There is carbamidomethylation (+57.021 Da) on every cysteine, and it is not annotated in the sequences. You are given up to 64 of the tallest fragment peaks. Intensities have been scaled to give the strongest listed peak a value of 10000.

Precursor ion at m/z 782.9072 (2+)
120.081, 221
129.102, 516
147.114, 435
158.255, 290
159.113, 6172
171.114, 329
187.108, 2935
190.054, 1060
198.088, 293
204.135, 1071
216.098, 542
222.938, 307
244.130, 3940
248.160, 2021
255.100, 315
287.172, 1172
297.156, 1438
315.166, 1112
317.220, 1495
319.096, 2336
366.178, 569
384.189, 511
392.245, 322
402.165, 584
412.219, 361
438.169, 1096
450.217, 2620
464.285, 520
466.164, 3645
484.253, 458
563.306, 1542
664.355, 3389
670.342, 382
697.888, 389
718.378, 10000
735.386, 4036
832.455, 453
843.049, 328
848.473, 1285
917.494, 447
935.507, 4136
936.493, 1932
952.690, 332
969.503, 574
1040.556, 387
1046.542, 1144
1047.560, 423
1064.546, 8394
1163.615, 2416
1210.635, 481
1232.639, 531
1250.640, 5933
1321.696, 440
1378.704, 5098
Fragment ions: {"y1 +K": 147.114, "y2 +T": 248.160, "y4 +SD": 450.217, "y5 +L": 563.306, "y6 +T": 664.355, "y7 +A": 735.386, "y8 +L": 848.473, "y9 +S": 935.507, "y10 +E": 1064.546, "y11 +V": 1163.615, "y12 +S": 1250.640, "y13 +A": 1321.696, "y14 +G": 1378.704, "b2 +SV": 187.108, "b3 +G": 244.130, "b4 +A": 315.166, "y1-H2O": 129.102, "y9-H2O": 917.494, "y10-H2O": 1046.542, "y12-H2O": 1232.639, "b4-H2O": 297.156, "b5-H2O": 384.189, "a2": 159.113, "a4": 287.172, "int. GAS-H2O": 198.088, "int. GAS": 216.098}
Candidate peptides:
* SVGASVESLATLSDTK (confidence 99%)
Modified residues: none; Chemical formula: C65H113N17O27; Monoisotopic mass: 1563.7992 Da; Precursor error: +0.4 ppm; Cleavages seen: 13 of 15; Protein: non-specific serine/threonine protein kinase (LOC113503141, A0A7E5WKW3); Position in protein: 1781-1796; Taxon: Trichoplusia ni; Observed mass: 1563.800 Da; Residues whose order the peaks leave open: S1-V2, S13-D14

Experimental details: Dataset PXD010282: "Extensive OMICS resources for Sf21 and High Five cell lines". The study's record names Spodoptera frugiperda and Trichoplusia ni. Conditions of this sample: strain: High Five; material: cells; extract: tryptic peptides, high pH reversed-phase prefractionated; method: MaxQuant Andromeda peak list, HCD FTMS. Protease for the digest: trypsin. Fragment peaks have been charge-reduced to 1+ wherever their charge could be determined.